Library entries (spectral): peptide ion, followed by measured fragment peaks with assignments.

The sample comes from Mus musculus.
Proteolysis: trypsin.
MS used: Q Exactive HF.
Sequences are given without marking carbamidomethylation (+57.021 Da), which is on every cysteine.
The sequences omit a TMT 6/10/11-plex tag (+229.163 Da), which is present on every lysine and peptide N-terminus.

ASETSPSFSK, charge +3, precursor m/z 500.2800
102.056	10	immonium E
110.072	31	?
115.087	4	?
116.071	5	?
120.081	42	immonium F
136.076	12	?
153.066	5	?
155.082	4	?
157.097	13	internal SP-CO
157.134	6	?
158.093	7	?
167.082	8	internal SP-H2O
173.150	5	?
175.086	5	?
175.119	21	?
175.156	4	?
176.160	6	?
183.113	4	?
185.092	9	internal SP
187.072	6	?
188.160	7	?
207.113	5	?
230.170	100	tag ion
245.125	5	?
248.181	6	?
254.114	5	?
255.145	5	?
272.173	5	?
273.213	11	a1
301.207	19	b1
331.219	5	?
339.203	8	?
345.198	6	?
367.198	4	?
376.276	66	y1
388.240	16	b2
402.246	5	?
430.286	6	?
444.302	8	?
447.313	53	?
458.282	6	?
463.308	48	y2
473.329	6	?
489.288	14	a3
490.324	4	?
517.283	33	b3
527.303	8	?
574.302	6	?
576.356	12	?
590.336	8	a4
600.319	17	b4-H2O
610.377	24	y3
615.370	5	?
618.331	23	b4
633.379	49	?
670.871	4	?
677.368	13	a5
679.399	4	y4-H2O
687.352	13	b5-H2O
697.409	23	y4
705.363	16	b5
707.393	6	?
794.461	4	y5
871.438	5	b7-H2O
Probability correct: 99%

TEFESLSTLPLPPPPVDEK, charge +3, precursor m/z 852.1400
102.055	8	immonium E
110.072	11	?
120.081	20	immonium F
136.076	8	?
167.118	13	internal PP-CO
169.134	16	internal PV-CO
175.119	17	?
183.150	27	internal LP-CO
195.113	23	internal PP
197.129	10	internal PV
211.145	15	internal LP
230.171	87	tag ion
331.219	10	b1
345.197	29	?
376.276	60	y1
403.201	9	?
408.738	27	y5²⁺
409.209	11	internal PPVD
447.314	20	?
457.264	97	y6²⁺
458.286	8	?
460.262	26	b2
505.319	57	y2
505.790	41	y7²⁺
554.318	21	y8²⁺
560.398	13	?
573.310	23	?
603.316	9	y3-NH3
607.330	26	b3
620.346	39	y3
627.332	15	?
657.896	8	?
661.446	15	?
688.336	45	?
708.379	10	a4
719.415	15	y4
736.373	58	b4
774.531	11	?
793.403	16	?
795.410	9	a5
801.422	14	?
805.395	50	b5-H2O
816.469	57	y5
823.405	82	b5
848.503	9	?
908.496	12	a6
913.521	100	y6
918.478	12	b6-H2O
930.464	30	?
936.489	33	b6
1005.511	29	b7-H2O
1010.574	48	y7
1016.662	11	?
1023.523	24	b7
1043.548	13	?
1088.549	22	?
1106.558	59	b8-H2O
1107.622	29	y8
1108.642	20	?
1124.569	18	b8
1126.586	12	?
1144.595	8	?
1219.644	13	b9-H2O
1237.657	9	b9
Probability correct: 99%

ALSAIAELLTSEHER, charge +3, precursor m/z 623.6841
102.056	17	immonium E
103.055	8	?
110.072	21	immonium H
120.081	100	?
136.076	22	?
157.134	10	internal AI-CO
175.119	25	y1
183.150	6	?
185.129	7	internal AI
197.129	5	internal LT-H2O
199.181	5	?
201.087	12	internal AE
215.140	7	internal LT
229.119	5	?
230.171	55	tag ion
235.108	5	?
247.197	7	?
248.181	4	?
267.109	10	internal EH
301.208	12	b1
304.162	6	y2
315.260	7	?
343.255	14	?
376.276	26	?
414.292	14	b2
424.195	10	y3-NH3
433.297	7	?
441.221	18	y3
473.331	5	a3
483.313	9	b3-H2O
489.359	5	?
501.325	32	b3
503.286	26	?
544.367	11	a4
554.350	9	b4-H2O
570.265	6	y4
571.357	5	?
572.362	90	b4
604.332	7	?
627.404	5	?
638.353	8	?
639.357	10	?
657.298	20	y5
657.454	6	a5
666.349	28	?
667.353	31	?
685.447	50	b5
708.357	14	?
724.420	8	?
738.426	5	?
756.484	33	b6
758.345	40	y6
765.418	14	?
766.421	23	?
821.441	5	?
836.456	11	?
837.457	21	?
846.460	12	?
871.429	23	y7
885.527	33	b7
935.484	9	?
984.512	7	y8
1065.570	12	?
1184.596	4	y10
Probability correct: 99%

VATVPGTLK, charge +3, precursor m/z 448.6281
101.071	2	?
110.072	4	?
120.081	4	?
155.082	25	internal PG
169.134	5	internal VP-CO
173.150	2	?
175.119	2	?
175.156	2	?
176.160	3	?
186.153	2	?
187.144	8	?
188.160	5	?
197.129	2	internal VP
210.124	4	?
212.103	2	?
214.299	3	?
226.155	5	?
228.135	4	?
230.170	69	tag ion
238.119	7	internal PGT-H2O
245.183	2	y2²⁺
248.181	3	?
256.129	10	internal PGT
273.213	10	?
301.208	19	?
301.244	17	a1
315.213	7	y4-H2O²⁺
323.209	3	?
329.239	37	b1
331.218	2	?
331.254	3	?
343.255	4	?
359.248	2	y1-NH3
362.028	2	?
363.740	5	y5-H2O²⁺
372.281	8	a2
375.273	2	?
376.276	83	y1
386.260	3	?
399.273	3	?
400.276	65	b2
420.281	6	?
457.298	23	?
457.334	3	?
459.276	8	?
473.329	19	a3
482.307	2	?
483.313	39	b3-H2O
489.360	31	y2
500.318	4	?
501.324	100	b3
528.371	3	?
554.388	2	?
556.366	4	?
572.398	15	y3-H2O
582.383	13	b4-H2O
590.408	14	y3
600.393	19	b4
629.419	21	y4-H2O
647.429	37	y4
673.412	2	?
726.473	6	y5-H2O
744.482	8	y5
754.466	2	b6
Probability correct: 99%

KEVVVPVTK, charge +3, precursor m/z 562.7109
110.072	15	?
120.081	4	?
169.134	13	internal VP-CO
173.150	6	?
175.119	5	?
175.157	4	?
176.160	6	?
186.153	4	?
188.160	9	?
197.129	7	internal VP
229.167	4	?
230.170	100	tag ion
248.181	7	?
273.213	5	?
280.221	5	?
294.218	3	b1²⁺
301.244	5	?
315.260	6	?
343.254	6	?
344.742	18	?
358.238	7	?
358.739	73	b2²⁺
361.210	4	?
376.276	44	y1
394.276	31	?
407.776	7	?
408.274	68	b3²⁺
433.296	4	?
443.811	28	?
457.312	5	?
457.808	42	b4²⁺
473.329	8	?
477.324	44	y2
488.308	7	?
489.269	3	?
489.361	7	?
493.345	8	?
495.790	3	?
507.343	13	b5²⁺
530.329	6	?
530.834	54	?
572.307	4	?
576.393	14	y3
587.427	4	b1
629.420	3	?
630.434	4	?
673.446	60	y4
716.472	13	b2
756.480	3	?
757.484	5	?
760.493	3	?
765.500	3	?
772.515	7	y5
787.546	5	a3
815.540	17	b3
831.493	4	?
886.614	5	a4
902.537	8	?
903.535	13	?
905.543	11	?
914.609	15	b4
966.573	4	?
967.588	3	?
1013.680	6	b5
Probability correct: 99%

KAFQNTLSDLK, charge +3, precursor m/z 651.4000
110.072	5	?
120.081	4	immonium F
173.150	6	?
175.157	4	?
176.160	5	?
186.153	4	?
188.160	6	?
214.506	4	?
229.167	4	?
230.170	100	tag ion
248.181	2	?
280.221	4	?
294.218	4	b1²⁺
302.564	3	?
315.260	15	?
315.739	6	?
329.735	7	b2²⁺
343.255	21	?
359.029	3	?
376.276	30	y1
389.273	15	?
393.234	4	?
403.271	9	b3²⁺
411.784	4	?
429.303	3	?
453.302	11	?
456.340	9	?
467.300	14	b4²⁺
489.360	26	y2
504.334	10	?
510.325	6	?
524.322	22	b5²⁺
543.371	10	?
552.336	5	?
552.832	7	?
560.848	13	?
565.843	4	b6-H2O²⁺
574.848	10	b6²⁺
587.429	6	b1
603.403	4	?
604.386	8	y3
608.878	3	?
619.918	3	?
658.469	4	b2
660.426	12	?
683.393	3	?
691.419	20	y4
699.461	9	?
723.907	3	b9-NH3²⁺
732.419	8	b9²⁺
759.493	5	?
798.530	5	?
804.504	7	y5
846.529	11	?
898.030	5	?
926.591	3	?
933.595	4	b4
959.609	10	?
1047.633	3	b5
1143.733	4	?
1144.722	5	?
1145.729	5	?
1146.751	7	?
1147.753	7	?
Probability correct: 99%